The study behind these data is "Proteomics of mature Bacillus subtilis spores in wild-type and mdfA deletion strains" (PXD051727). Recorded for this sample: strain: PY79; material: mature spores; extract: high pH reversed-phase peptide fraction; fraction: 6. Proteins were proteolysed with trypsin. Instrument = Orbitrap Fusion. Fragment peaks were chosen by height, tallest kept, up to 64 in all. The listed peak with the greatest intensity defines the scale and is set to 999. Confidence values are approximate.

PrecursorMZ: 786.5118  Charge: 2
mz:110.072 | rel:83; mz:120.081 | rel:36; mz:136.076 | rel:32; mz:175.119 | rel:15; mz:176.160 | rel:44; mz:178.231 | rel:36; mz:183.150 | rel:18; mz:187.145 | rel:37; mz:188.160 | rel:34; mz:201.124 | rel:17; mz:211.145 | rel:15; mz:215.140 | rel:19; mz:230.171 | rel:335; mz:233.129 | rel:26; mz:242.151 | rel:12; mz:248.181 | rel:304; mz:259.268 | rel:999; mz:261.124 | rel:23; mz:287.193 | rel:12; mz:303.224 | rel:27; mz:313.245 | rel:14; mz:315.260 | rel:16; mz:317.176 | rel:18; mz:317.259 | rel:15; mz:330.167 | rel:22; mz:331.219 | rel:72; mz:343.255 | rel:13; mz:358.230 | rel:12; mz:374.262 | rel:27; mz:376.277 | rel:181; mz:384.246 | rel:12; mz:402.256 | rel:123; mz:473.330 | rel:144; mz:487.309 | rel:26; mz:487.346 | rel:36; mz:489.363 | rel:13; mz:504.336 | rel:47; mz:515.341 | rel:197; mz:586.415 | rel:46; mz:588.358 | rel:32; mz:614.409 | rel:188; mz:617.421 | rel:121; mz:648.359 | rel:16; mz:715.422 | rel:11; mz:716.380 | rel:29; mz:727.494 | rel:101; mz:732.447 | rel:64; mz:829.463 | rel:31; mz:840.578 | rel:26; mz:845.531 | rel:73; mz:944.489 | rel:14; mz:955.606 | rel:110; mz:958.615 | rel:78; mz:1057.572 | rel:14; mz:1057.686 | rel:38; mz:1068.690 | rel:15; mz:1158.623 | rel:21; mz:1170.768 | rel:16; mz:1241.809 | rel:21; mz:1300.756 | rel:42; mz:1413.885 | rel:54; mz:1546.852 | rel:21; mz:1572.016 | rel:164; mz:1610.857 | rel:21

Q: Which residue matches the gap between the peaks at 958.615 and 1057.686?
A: Difference 99.071, in line with valine (V) (residue mass 99.068).

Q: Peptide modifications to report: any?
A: Yes. Mods: a TMT 6/10/11-plex tag on the N-terminus and a TMT 6/10/11-plex tag on K10.

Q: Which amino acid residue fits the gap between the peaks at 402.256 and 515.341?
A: Gap: 113.085 | Match: leucine or isoleucine (L/I) | Residue mass: 113.084

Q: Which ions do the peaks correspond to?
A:
* 376.277 = y1 +K[+229.1629]
* 504.336 = y2 +Q
* 617.421 = y3 +L
* 732.447 = y4 +D
* 845.531 = y5 +I
* 958.615 = y6 +I
* 1057.686 = y7 +V
* 1170.768 = y8 +L
* 1241.809 = y9 +A
* 331.219 = b1 +[+229.1629]-T
* 402.256 = b2 +A
* 515.341 = b3 +L
* 614.409 = b4 +V
* 727.494 = b5 +I
* 840.578 = b6 +I
* 955.606 = b7 +D
* 1068.690 = b8 +L
* 487.309 = y2-NH3
* 715.422 = y4-NH3
* 384.246 = b2-H2O
* 303.224 = a1
* 374.262 = a2
* 487.346 = a3
* 586.415 = a4
* 1572.016 = p
* 230.171 = intact tag

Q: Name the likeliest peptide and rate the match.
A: [+229.1629]-TALVIIDLQK[+229.1629]
How sure: 99%